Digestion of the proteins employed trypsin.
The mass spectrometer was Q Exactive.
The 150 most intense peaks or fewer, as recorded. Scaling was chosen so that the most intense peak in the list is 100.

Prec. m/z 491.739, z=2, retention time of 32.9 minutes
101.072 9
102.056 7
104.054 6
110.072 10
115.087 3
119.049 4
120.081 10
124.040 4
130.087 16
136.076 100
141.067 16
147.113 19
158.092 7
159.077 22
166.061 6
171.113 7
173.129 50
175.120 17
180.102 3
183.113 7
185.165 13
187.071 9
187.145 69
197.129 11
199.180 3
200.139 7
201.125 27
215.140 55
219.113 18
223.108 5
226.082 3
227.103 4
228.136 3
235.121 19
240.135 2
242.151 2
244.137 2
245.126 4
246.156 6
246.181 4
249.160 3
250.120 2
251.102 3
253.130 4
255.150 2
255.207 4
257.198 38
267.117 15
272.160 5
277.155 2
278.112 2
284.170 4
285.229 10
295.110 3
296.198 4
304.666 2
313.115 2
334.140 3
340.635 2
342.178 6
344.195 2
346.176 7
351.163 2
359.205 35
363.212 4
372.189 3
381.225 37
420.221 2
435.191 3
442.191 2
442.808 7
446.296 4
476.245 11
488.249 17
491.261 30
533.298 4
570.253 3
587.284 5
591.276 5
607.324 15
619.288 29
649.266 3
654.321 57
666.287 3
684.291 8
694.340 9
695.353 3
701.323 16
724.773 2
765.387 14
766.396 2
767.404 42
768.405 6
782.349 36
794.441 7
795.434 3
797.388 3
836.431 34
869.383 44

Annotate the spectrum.
- y1 +R, 175.120
- y3 +PS, 359.205
- y4 +E, 488.249
- y5 +M, 619.288
- y6 +Y, 782.349
- y7 +S, 869.383
- y7^2+, 435.191
- b2 +LS, 201.125
- y1-17, 158.092
- y2-18, 244.137
- y2-17, 245.126
- y3-17, 342.178
- b2-18, 183.113
- b3-18, 346.176
- a2, 173.129
- imm E, 102.056
- imm M, 104.054
- imm Y, 136.076

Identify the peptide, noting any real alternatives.
1. LSYMEPSR | 99%

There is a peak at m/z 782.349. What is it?
m/z 782.349: y6, the last 6 residues (YMEPSR), charge 1+.